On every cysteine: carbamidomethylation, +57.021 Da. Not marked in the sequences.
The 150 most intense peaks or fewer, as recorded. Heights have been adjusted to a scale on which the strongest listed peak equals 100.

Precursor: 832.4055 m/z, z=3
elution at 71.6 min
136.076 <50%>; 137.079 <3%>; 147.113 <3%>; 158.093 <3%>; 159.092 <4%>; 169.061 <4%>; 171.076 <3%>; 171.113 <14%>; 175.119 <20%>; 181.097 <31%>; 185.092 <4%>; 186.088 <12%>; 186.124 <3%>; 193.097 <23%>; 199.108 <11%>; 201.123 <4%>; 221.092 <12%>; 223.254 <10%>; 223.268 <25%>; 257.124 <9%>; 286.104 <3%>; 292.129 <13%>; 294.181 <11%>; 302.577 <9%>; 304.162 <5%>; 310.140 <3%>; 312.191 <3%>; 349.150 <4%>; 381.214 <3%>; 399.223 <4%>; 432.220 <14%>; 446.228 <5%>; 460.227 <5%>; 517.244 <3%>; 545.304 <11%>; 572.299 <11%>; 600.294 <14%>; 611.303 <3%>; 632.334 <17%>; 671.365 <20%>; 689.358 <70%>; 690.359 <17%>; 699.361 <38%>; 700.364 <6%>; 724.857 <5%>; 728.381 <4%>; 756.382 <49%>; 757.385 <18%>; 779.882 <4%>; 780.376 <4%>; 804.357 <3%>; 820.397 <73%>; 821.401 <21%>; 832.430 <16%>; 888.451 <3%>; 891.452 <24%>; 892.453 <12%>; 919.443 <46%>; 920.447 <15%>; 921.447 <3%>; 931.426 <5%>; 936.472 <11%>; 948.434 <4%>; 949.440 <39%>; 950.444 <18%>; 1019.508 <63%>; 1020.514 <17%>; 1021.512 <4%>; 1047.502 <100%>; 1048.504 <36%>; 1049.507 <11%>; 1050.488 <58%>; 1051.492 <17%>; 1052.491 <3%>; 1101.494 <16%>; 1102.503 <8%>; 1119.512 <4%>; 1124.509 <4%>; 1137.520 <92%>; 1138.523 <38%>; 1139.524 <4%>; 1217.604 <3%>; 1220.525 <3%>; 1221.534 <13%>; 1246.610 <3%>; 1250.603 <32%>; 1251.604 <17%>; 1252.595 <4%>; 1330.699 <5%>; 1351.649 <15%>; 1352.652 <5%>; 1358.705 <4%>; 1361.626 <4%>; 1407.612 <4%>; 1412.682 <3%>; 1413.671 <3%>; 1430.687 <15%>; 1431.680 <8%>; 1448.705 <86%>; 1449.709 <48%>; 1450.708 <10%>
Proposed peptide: GRMPSAVGYQPTLSTEMGSLQER, 0.99
Modified residues: none
Molecular formula: C104H171N31O36S2
Monoisotopic mass: 2494.1944 Da
Precursor mass error: +0.1 ppm
Cleavages seen: 17 of 22
Source protein: ATP synthase subunit beta, chloroplastic (atpB, A0A1D8DBZ8)
Location: 290-312
Taxon: Cajanus cajan
Neutral mass: 2494.195 Da
Residues whose order the peaks leave open: G1-A6
Annotated peaks: 136.076 [imm. Y], 137.079 [imm. Y 13C], 158.093 [y1-NH3+], 171.113 [internal AV], 175.119 [y1+], 181.097 [internal PT-H2O], 185.092 [internal PS], 193.097 [internal GY-CO], 199.108 [internal PT], 201.123 [internal LS], 221.092 [internal GY], 292.129 [internal YQ], 294.181 [internal PTL-H2O], 304.162 [y2+], 312.191 [internal PTL], 349.150 [internal GYQ], 399.223 [internal PTLS], 432.220 [y3+], 460.227 [b9++], 545.304 [y4+], 572.299 [a6+], 600.294 [b6+], 632.334 [y5+], 671.365 [a7+], 689.358 [y6+], 690.359 [y6+ 13C], 699.361 [b7+], 700.364 [b7+ 13C], 724.857 [y13++], 756.382 [b8+], 757.385 [b8+ 13C], 779.882 [y14-H2O++], 780.376 [y14-H2O++ 13C], 820.397 [y7+], 821.401 [y7+ 13C], 891.452 [a9+], 892.453 [a9+ 13C], 919.443 [b9+], 920.447 [b9+ 13C], 921.447 [b9+ 13C2], 931.426 [y8-H2O+], 949.440 [y8+], 950.444 [y8+ 13C], 1019.508 [a10+], 1020.514 [a10+ 13C], 1021.512 [a10+ 13C2], 1047.502 [b10+], 1048.504 [b10+ 13C], 1049.507 [b10+ 13C2], 1050.488 [y9+], 1051.492 [y9+ 13C], 1052.491 [y9+ 13C2], 1119.512 [y10-H2O+], 1137.520 [y10+], 1138.523 [y10+ 13C], 1139.524 [y10+ 13C2], 1250.603 [y11+], 1251.604 [y11+ 13C], 1351.649 [y12+], 1352.652 [y12+ 13C], 1430.687 [y13-H2O+], 1431.680 [y13-H2O+ 13C], 1448.705 [y13+], 1449.709 [y13+ 13C], 1450.708 [y13+ 13C2]

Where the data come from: Taxon: Cajanus cajan. Sample details: material: leaf. Digestion of the proteins employed trypsin. Spectrometer: Q Exactive HF.